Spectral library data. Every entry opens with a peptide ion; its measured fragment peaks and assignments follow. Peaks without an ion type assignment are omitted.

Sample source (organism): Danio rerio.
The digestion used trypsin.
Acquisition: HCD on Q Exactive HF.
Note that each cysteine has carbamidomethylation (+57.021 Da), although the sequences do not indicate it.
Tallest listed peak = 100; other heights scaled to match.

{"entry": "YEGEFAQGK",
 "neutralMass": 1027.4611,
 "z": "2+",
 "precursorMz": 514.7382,
 "ions": [[265.120, 88.3, "a(2)"], [293.112, 25.6, "b(2)"], [332.194, 14.6, "y(3)"], [403.228, 20.4, "y(4)"], [550.298, 32.2, "y(5)"], [736.366, 100.0, "y(7)"], [865.409, 20.3, "y(8)"]]}
Match confidence: 0.99